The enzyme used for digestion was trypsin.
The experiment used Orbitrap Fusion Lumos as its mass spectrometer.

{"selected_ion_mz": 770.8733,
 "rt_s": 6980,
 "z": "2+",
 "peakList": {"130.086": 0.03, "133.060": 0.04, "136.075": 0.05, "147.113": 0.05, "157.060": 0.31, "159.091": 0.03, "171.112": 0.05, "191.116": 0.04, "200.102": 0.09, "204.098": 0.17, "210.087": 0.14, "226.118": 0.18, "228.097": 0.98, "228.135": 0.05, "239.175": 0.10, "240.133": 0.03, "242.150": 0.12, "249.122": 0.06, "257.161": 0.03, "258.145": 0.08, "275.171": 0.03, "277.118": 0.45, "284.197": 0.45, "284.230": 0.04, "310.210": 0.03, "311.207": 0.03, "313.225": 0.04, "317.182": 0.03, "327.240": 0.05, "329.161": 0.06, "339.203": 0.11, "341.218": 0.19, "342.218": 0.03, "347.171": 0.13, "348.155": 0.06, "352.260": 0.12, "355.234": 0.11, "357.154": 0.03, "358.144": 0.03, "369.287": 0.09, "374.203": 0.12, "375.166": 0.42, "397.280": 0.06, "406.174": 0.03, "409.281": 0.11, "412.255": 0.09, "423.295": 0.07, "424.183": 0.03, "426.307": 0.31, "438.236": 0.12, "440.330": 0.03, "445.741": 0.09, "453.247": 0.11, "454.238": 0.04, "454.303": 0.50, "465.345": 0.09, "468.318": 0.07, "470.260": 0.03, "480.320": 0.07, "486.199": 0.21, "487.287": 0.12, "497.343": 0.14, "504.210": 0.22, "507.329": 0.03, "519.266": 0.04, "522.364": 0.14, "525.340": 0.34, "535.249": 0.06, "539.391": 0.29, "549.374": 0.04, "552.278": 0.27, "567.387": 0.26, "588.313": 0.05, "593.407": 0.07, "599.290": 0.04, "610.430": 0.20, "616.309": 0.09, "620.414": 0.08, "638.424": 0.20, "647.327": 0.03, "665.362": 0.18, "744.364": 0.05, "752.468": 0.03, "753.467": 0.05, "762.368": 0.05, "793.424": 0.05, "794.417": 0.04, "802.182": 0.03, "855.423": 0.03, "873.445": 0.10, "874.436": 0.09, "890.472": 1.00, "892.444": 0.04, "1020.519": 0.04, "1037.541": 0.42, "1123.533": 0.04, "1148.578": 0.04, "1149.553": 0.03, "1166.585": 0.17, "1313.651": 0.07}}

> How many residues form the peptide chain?
A total of 12 residues.

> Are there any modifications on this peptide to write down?
Yes - formylation on the N-terminus.

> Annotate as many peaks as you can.
y1+ +K = 147.113, y2+ +Q = 275.171, y3+ +Y = 438.236, y4+ +N = 552.278, y5+ +I = 665.362, y6+ +Q = 793.424, y7+ +P = 890.472, y7++ = 445.741, y8+ +F = 1037.541, y9+ +E = 1166.585, y10+ +F = 1313.651, b1+ +[Formyl]-Q = 157.060, b2+ +A = 228.097, b3+ +F = 375.166, b4+ +E = 504.210, y1-NH3+ = 130.086, y2-H2O+ = 257.161, y2-NH3+ = 258.145, y4-NH3+ = 535.249, y7-NH3+ = 873.445, y8-NH3+ = 1020.519, y9-H2O+ = 1148.578, y9-NH3+ = 1149.553, b2-H2O+ = 210.087, b3-H2O+ = 357.154, b3-NH3+ = 358.144, b4-H2O+ = 486.199, a2+ = 200.102, a3+ = 347.171, prec-NH3++ = 762.368, int(PQ) = 226.118, int(IN) = 228.135, int(QI) = 242.150, int(FE-CO) = 249.122, int(FE) = 277.118, int(PQI) = 339.203, int(AFE) = 348.155, int(NYQ) = 406.174, int(PQIN) = 453.247, int(PQINY) = 616.309, int(PQINYQ) = 744.364, imm Y = 136.075

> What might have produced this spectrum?
1) [Formyl]-QAFEFPQINYQK - 90%

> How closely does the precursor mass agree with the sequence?
Taking 770.8752 as the calculated m/z, the error equals -2.4 ppm.

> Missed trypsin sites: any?
Zero missed sites.

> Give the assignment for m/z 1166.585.
m/z 1166.585: y9+, the last 9 residues (EFPQINYQK), charge 1+.

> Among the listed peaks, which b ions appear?
b1, b2, b3 and b4.